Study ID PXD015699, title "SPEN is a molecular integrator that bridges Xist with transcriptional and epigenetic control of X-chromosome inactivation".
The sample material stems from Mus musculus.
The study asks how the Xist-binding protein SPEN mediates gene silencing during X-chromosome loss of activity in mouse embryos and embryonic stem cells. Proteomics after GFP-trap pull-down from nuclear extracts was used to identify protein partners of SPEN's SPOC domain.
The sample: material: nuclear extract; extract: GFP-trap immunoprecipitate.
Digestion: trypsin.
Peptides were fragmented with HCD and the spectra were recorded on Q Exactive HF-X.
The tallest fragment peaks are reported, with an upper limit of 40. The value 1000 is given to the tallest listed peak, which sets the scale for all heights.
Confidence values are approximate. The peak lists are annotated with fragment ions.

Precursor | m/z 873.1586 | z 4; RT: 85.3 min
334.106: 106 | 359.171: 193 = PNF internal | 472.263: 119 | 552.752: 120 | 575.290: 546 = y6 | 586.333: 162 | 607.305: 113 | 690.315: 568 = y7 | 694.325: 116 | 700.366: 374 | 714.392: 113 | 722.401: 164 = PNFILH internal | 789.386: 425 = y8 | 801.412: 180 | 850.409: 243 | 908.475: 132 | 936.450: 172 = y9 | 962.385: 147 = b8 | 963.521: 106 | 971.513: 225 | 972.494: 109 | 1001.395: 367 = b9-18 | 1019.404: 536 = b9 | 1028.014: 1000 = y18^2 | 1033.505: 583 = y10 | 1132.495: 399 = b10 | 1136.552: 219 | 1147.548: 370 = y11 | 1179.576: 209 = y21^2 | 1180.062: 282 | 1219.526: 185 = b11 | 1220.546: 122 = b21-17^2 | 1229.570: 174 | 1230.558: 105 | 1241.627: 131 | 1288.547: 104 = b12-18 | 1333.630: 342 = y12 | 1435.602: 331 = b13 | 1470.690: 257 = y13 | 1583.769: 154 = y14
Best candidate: ETEARDEMGLSSEPNFILHWNPFVDGANTGR (90%)
Formula: C151H225N43O51S; Calculated mass: 3488.6055 Da; Mass error: -0.1 ppm; Bonds covered: 14 of 30; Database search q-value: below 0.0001; Protein: Mitogen-activated protein kinase kinase kinase kinase 5 (Map4k5, Q8BPM2); Observed mass: 3488.605 Da; Stretches of unproven order: E1-M8, S12-E13, P14-I17, G26-R31